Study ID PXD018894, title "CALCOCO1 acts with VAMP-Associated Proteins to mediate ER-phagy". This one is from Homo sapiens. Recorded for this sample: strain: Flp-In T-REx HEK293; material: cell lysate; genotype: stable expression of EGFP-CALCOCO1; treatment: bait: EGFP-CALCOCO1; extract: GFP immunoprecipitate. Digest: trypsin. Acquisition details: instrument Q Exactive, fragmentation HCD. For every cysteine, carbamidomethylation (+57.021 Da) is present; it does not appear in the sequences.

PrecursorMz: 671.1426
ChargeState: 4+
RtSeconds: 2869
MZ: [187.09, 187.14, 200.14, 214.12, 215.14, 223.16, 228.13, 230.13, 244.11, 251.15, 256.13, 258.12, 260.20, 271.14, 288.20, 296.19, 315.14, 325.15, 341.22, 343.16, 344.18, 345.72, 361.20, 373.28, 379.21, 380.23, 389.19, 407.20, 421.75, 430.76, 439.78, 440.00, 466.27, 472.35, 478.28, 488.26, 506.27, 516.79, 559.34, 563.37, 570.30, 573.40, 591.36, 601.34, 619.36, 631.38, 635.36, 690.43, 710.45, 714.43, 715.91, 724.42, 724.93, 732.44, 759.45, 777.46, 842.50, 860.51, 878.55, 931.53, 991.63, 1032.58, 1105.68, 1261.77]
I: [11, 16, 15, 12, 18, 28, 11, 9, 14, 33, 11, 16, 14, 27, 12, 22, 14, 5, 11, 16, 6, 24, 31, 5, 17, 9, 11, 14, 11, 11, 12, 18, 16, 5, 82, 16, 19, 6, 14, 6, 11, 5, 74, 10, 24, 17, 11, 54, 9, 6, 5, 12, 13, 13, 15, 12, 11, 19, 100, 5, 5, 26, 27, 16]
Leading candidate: HIQVLVSTATLAWGVNLPAHTVIIK
How sure: high
Chemical formula: C125H205N33O32
Explained intensity: 81%
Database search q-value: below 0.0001
Measured neutral mass: 2680.541 Da
Stretches of unproven order: H1-I2, T8-A12, G14-V15, P18-A19, I24-K25
Peak identities:
y3++	187.14
int QV-CO	200.14
int VN	214.12
int TL	215.14
a2+	223.16
int QV	228.13
int AW-CO	230.13
int WG	244.11
b2+	251.15
int AW	258.12
y2+	260.20
int GVN	271.14
b5++	296.19
int AWG	315.14
int IQV	341.22
b6++	345.72
b3-H2O+	361.20
y3+	373.28
b3+	379.21
b7-H2O++	380.23
int PAHT	407.20
b8-H2O++	430.76
y8++	439.78
b9-H2O++	466.27
y4+	472.35
b4+	478.28
int PAHTV	506.27
b10-H2O++	516.79
a5+	563.37
y5+	573.40
b5+	591.36
int PAHTVI	619.36
y12++	631.38
b6+	690.43
y6+	710.45
y13-NH3++	715.91
y13++	724.42
y13++ 13C	724.93
b7-H2O+	759.45
b7+	777.46
y8+	878.55
b9-H2O+	931.53
y9+	991.63
b10-H2O+	1032.58
y10+	1105.68
y12+	1261.77